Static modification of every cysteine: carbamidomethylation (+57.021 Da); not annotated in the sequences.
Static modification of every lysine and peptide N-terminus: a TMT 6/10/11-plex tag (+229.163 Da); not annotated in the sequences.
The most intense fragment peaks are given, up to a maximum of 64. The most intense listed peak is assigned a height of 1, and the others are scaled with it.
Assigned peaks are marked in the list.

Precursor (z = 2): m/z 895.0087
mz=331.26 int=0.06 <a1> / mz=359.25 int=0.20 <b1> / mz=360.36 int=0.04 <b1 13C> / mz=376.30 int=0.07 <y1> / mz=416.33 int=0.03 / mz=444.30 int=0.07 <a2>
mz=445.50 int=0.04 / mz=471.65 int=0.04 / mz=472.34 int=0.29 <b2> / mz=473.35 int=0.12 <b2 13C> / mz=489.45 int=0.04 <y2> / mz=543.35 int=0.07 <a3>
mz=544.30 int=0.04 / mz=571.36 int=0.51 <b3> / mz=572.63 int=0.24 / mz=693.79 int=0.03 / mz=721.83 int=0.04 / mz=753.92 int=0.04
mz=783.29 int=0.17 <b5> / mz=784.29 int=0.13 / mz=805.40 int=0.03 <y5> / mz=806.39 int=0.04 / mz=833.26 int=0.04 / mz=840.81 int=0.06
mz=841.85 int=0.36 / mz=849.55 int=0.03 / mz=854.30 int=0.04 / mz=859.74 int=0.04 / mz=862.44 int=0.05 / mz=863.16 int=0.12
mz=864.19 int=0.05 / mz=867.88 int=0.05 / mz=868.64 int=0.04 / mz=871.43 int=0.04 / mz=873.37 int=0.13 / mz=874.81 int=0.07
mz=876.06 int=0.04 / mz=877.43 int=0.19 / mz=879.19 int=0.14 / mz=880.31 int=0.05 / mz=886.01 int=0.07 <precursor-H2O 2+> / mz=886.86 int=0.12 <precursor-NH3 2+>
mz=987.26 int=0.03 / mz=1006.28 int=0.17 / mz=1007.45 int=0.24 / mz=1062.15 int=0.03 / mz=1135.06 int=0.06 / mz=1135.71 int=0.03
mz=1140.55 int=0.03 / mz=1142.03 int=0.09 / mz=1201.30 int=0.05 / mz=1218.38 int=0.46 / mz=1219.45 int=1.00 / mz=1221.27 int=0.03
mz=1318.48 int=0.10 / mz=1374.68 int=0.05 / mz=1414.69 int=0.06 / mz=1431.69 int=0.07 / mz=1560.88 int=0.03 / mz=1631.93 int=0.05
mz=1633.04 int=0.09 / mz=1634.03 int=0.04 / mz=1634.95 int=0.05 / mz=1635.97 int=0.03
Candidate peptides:
- ELVPDSNSTQLK: 99%
Modifications: only the fixed ones
Elemental formula: C72[13C]8H135N17[15N]2O26
Error: -0.4 ppm
Matched intensity: 27%
Cleavages seen: 7 of 11
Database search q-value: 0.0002
Protein: Zinc finger protein 521 (ZNF521, Q96K83)
Protein positions: 1163-1174
Taxon: Homo sapiens

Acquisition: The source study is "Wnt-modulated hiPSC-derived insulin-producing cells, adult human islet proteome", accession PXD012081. Sample from Homo sapiens. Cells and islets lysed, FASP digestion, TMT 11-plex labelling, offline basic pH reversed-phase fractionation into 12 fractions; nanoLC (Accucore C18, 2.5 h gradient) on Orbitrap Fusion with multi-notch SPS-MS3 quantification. The peptides result from digestion with trypsin. Acquisition: CID on Orbitrap Fusion. Fragments were measured at unit resolution, so match them within 0.5 m/z.